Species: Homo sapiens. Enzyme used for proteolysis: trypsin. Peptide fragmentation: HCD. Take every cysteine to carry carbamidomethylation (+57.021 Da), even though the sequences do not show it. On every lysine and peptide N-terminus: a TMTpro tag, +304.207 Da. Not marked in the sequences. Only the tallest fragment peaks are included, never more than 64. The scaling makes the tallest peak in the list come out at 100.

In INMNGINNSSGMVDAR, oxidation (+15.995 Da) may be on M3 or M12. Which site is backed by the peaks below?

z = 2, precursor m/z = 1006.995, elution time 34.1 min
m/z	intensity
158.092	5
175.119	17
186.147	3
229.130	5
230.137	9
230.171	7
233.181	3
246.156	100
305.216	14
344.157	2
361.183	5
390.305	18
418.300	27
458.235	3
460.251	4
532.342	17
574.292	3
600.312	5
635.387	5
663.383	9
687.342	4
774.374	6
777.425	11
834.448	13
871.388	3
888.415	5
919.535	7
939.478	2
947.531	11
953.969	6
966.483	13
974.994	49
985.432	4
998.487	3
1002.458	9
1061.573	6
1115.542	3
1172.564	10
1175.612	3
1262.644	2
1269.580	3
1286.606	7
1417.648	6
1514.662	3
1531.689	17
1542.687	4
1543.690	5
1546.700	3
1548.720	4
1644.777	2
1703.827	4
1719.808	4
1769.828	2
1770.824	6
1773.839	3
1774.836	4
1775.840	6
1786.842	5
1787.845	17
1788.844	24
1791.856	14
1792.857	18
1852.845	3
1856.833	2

b4 at 777.425, b5 at 834.448 and b6 at 947.531 will fit M12 but will not fit M3. The site is M12: INMNGINNSSGM(ox)VDAR.

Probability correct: 99%
Peak assignments: y2 = 246.156, parent-CH4SO++ = 974.994, b1 = 418.300, a1 = 390.305, b2 = 532.342, y1 = 175.119, y15-CH4SO = 1531.689, cleaved tag = 305.216, b5 = 834.448, b6 = 947.531, b4 = 777.425, y12-CH4SO = 1172.564, b3 = 663.383, y10-CH4SO = 1002.458, y13-CH4SO = 1286.606, a6 = 919.535, y8-CH4SO = 774.374, y14-CH4SO = 1417.648, b7 = 1061.573, y3 = 361.183, a3 = 635.387, y9-CH4SO = 888.415, y1-NH3 = 158.092, y6-CH4SO = 600.312, y2-NH3 = 229.130, y4 = 460.251, b14-CH4SO = 1703.827, y7-CH4SO = 687.342, y11-CH4SO = 1115.542, parent-NH3++ = 998.487, b8 = 1175.612, b9 = 1262.644, y3-NH3 = 344.157